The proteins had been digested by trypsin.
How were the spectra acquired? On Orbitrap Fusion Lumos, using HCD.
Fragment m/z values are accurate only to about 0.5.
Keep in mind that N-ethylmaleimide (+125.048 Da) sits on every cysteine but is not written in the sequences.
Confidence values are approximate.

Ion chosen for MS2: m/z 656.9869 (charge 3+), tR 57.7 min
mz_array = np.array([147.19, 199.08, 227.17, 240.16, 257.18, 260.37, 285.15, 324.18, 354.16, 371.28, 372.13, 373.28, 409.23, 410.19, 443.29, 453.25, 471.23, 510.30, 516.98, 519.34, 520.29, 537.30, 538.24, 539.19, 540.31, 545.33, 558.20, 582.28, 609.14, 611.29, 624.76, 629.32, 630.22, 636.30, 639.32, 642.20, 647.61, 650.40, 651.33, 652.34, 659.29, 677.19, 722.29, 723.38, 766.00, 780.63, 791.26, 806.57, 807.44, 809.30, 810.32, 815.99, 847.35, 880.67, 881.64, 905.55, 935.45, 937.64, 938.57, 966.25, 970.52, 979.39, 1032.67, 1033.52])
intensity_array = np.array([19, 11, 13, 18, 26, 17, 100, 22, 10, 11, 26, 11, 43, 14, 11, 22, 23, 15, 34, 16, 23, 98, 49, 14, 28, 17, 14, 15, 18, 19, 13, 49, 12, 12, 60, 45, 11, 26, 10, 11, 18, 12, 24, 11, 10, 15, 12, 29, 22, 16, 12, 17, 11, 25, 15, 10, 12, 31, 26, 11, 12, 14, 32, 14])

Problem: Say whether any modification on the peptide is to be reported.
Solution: No modification to report.

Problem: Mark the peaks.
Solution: y(1) = 147.19, y(2) = 260.37, y(9)++ = 516.98, y(5) = 545.33, b(9)++ = 582.28, y(11)++ = 624.76, y(7) = 806.57, b(7) = 937.64, y(9) = 1032.67, y(9) 13C = 1033.52

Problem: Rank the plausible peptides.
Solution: CEHNLSKPEFNPTSIK
Confidence in the match: 99%
Not ruled out: none close